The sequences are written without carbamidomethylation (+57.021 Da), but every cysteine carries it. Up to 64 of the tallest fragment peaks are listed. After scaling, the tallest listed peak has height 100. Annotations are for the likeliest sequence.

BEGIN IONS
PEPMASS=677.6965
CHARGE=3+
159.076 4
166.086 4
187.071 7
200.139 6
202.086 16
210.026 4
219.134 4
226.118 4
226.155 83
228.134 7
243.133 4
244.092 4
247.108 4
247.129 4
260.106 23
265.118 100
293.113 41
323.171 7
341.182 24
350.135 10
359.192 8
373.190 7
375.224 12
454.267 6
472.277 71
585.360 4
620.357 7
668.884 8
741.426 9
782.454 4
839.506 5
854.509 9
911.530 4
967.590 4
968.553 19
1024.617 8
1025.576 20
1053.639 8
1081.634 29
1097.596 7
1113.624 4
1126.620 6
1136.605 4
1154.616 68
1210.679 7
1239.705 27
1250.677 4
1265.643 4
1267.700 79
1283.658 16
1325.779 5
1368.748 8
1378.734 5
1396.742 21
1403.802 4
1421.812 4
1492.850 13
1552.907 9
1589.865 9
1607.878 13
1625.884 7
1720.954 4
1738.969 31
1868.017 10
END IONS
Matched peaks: y2 +DL = 247.129, y3 +K = 375.224, y4 +P = 472.277, y5 +I = 585.360, y9 = 1113.624, y11 +IV = 1325.779, y14 +GGL = 1552.907, y16 +GE = 1738.969, y17 +E = 1868.017, b2 +YE = 293.113, b3 +G = 350.135, y4-H2O = 454.267, y16-H2O = 1720.954, a2 = 265.118, GGL internal = 228.134, GEG internal = 244.092, PKD internal = 341.182
Candidate: YEGEGGLIVRKDEIPKDL (99%)
Modifications: none | Monoisotopic mass: 2030.0684 Da | Precursor mass error: -0.4 ppm | Explained intensity: 36% | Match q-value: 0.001 | Protein: Elongation factor G, mitochondrial (gfm-1, Q9XV52) | Protein positions: 223-240 | Species: Caenorhabditis elegans | Neutral mass: 2030.068 Da | Order not shown by the fragments: G5-L7, I8-V9, R10-E13, D17-L18

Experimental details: Sample organism: Caenorhabditis elegans. Recorded for this sample: strain: syp-4::ha(ie29); gfp::cosa-1(meIs8); genotype: HA-tagged SYP-4, GFP-tagged COSA-1; material: meiotic nuclei from germline; time: young adult (48 hours after L1); medium: peptone-enriched nematode growth medium with E. coli OP50; treatment: bait: anti-HA antibody (SYP-4::HA); extract: anti-HA immunoprecipitation, in-gel digestion. The protein sample was treated with chymotrypsin for digestion.